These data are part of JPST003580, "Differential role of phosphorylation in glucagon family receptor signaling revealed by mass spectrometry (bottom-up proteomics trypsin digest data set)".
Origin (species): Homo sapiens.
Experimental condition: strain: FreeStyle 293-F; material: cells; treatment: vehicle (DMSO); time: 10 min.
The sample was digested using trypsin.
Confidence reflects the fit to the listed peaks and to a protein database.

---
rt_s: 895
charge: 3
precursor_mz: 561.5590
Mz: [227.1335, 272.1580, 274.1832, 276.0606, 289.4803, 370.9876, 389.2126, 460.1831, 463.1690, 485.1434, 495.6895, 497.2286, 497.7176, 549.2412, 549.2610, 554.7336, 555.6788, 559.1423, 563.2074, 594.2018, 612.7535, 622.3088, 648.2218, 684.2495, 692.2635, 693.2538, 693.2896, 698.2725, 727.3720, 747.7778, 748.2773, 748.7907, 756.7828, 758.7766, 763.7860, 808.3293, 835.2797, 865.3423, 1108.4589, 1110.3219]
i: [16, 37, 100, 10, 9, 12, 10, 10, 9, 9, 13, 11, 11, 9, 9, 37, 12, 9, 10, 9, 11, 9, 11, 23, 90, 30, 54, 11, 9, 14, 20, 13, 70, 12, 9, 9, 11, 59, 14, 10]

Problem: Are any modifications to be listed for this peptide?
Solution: Yes: carbamidomethylation on the N-terminus, carbamidomethylation on C3 and carbamidomethylation on C11.

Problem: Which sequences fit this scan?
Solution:
  (cam)-IEC(cam)DDKGDGSC(cam)DVR (confidence 85%)

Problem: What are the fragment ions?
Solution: 274.18 (y(2)); 389.21 (y(3)); 549.24 (y(4)); 693.29 (y(6)); 808.33 (y(7)); 865.34 (y(8)); 497.23 (y(9)^2); 1108.46 (y(10)); 554.73 (y(10)^2); 692.26 (y(12)^2); 756.78 (y(13)^2); 460.18 (b(3)); 495.69 (b(8)^2); 747.78 (y(13)-18^2); 748.28 (y(13)-17^2); 272.16 (a(2)); 276.06 (internal C(cam)D)

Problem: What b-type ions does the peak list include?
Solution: b3 and b8.

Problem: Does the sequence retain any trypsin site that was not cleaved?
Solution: 1 found, after K6.